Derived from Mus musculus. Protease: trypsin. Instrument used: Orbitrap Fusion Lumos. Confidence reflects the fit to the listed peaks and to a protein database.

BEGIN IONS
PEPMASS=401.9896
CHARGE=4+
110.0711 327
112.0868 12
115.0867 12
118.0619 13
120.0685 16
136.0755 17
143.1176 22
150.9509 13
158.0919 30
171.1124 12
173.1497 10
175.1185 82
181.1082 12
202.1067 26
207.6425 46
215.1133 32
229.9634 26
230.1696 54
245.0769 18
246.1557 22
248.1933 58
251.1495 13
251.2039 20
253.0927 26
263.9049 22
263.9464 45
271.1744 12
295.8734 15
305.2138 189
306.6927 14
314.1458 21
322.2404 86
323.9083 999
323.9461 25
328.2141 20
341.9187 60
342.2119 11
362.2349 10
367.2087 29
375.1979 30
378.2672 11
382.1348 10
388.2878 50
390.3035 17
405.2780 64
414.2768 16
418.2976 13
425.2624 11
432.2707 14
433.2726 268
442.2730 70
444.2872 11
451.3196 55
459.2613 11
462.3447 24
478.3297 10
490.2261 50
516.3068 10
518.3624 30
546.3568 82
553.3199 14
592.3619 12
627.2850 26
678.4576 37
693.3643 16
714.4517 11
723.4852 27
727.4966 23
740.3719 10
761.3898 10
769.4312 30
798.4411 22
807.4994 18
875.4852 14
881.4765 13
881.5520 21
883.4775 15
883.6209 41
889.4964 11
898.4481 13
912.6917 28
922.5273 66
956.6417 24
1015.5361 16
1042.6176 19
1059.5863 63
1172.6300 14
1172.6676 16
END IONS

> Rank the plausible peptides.
1. (+304.21)-QLHDEARK(+304.21) (99%)

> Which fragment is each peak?
110.0711 [imm H] | 112.0868 [imm R-NH3] | 305.2138 [whole tag] | 342.2119 [b3²⁺] | 382.1348 [int(HDE)] | 405.2780 [a1] | 433.2726 [b1] | 451.3196 [y1] | 518.3624 [a2] | 546.3568 [b2] | 678.4576 [y3] | 798.4411 [b4] | 807.4994 [y4] | 922.5273 [y5] | 1059.5863 [y6] | 1172.6676 [y7]

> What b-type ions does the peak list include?
b1, b2, b3 and b4.